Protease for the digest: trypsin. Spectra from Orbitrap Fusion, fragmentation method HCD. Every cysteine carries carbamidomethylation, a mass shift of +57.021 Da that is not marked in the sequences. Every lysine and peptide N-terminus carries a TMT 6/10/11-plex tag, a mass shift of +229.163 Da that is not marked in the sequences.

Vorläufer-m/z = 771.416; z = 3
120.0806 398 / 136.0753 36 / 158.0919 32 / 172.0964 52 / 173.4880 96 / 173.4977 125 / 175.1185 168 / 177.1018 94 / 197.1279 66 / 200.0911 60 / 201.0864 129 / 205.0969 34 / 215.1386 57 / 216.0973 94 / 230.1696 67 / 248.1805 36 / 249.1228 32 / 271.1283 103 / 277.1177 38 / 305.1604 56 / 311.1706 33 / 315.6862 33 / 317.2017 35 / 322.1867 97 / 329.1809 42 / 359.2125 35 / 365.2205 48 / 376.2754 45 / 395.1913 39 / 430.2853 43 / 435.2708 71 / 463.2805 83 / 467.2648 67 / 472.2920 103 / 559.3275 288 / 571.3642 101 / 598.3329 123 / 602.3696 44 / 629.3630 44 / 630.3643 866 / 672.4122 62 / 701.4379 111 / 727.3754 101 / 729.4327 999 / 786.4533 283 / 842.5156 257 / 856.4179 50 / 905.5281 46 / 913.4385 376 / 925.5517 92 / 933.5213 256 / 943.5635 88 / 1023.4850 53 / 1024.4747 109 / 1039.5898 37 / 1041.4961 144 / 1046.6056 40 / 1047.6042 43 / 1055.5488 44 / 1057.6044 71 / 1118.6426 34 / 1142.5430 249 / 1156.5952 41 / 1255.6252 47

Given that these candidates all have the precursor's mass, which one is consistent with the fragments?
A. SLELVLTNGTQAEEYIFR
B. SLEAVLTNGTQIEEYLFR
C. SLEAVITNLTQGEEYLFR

C fits best. The matched b and y ions number 10 for A, 15 for B and 18 for C.

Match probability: 99%
Identified fragments: 729.4327 b5 | 630.3643 b4 | 120.0806 imm. F | 913.4385 y7 | 559.3275 b3 | 842.5156 b6 | 1142.5430 y9 | 175.1185 y1 | 1041.4961 y8 | 201.0864 internal-EA | 598.3329 y4 | 701.4379 a5 | 1024.4747 y8-NH3 | 727.3754 y5 | 322.1867 y2 | 216.0973 internal-TN | 925.5517 b7-H2O | 943.5635 b7 | 1057.6044 b8 | 435.2708 y3 | 230.1696 cleaved tag | 197.1279 internal-IT-H2O | 215.1386 internal-IT | 305.1604 y2-NH3 | 1023.4850 y8-H2O | 856.4179 y6 | 1255.6252 y10 | 602.3696 a4 | 430.2853 b2 | 329.1809 internal-ITN | 1039.5898 b8-H2O | 136.0753 imm. Y | 317.2017 b1 | 311.1706 internal-ITN-H2O | 158.0919 y1-NH3
Probable second peptide in the scan: EIVTNFLAGFEA (2+, m/z 770.42): 472.2920 b2 | 571.3642 b3 | 672.4122 b4 | 786.4533 b5 | 933.5213 b6 | 1046.6056 b7